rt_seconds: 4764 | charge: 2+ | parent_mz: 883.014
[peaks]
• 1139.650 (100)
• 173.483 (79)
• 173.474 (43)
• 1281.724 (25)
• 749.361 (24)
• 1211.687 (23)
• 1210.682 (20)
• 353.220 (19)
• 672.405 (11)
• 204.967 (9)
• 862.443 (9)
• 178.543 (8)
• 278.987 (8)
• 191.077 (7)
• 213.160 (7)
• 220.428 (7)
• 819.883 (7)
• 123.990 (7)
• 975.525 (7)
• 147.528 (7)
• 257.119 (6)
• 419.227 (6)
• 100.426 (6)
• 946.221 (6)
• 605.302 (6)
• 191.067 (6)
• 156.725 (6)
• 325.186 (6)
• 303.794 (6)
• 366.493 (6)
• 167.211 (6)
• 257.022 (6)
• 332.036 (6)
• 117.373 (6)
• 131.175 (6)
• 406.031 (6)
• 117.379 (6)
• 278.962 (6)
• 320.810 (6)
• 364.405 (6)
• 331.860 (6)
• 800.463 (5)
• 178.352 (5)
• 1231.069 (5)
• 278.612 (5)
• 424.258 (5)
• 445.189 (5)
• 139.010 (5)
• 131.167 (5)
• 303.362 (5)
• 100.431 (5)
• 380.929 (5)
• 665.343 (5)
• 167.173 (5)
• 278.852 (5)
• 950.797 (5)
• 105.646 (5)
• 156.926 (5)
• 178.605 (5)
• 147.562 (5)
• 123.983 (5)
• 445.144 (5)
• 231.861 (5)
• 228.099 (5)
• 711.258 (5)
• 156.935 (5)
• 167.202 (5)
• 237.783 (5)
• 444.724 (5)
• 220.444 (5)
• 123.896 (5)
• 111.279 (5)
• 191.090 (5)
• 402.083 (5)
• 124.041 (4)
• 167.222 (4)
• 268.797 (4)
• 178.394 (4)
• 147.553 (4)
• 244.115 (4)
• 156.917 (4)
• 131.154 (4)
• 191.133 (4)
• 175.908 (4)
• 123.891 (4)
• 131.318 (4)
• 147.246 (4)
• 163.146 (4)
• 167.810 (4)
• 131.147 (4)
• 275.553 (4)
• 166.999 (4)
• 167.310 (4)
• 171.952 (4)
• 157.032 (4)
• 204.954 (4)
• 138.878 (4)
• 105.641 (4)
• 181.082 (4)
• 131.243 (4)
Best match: LVASIAAPLEQPSLISR
Confidence in the match: high, 90%
Also possible: none found
Monoisotopic mass: 1764.0145 Da; Matched intensity: 26%; Cleavages seen: 6 of 16; Source protein: Exopolysaccharide production protein, putative (DVU_0670, Q72EA8); Precursor neutral mass: 1764.013 Da; Order taken from the database: L1-V2, A3-I5, P8-E10, P12-R17
Peak assignments: y10 1139.650, y12 1281.724, y11 M+1 1211.687, y11 1210.682, b4-H2O 353.220, y6 672.405, b2 213.160, y7 800.463

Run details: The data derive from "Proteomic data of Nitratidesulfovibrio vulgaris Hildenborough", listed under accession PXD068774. Organism(s): Nitratidesulfovibrio vulgaris str. Hildenborough. Conditions of this sample: strain: Hildenborough DSM 644; material: whole cell pellet; treatment: no sulfamethoxazole; dose: 0 µM; medium: hydrogen, acetate, sulfate; time: day 31, late stationary phase; extract: tryptic digest of crude extract. enzyme=trypsin. Which instrument and fragmentation? Orbitrap Fusion and HCD.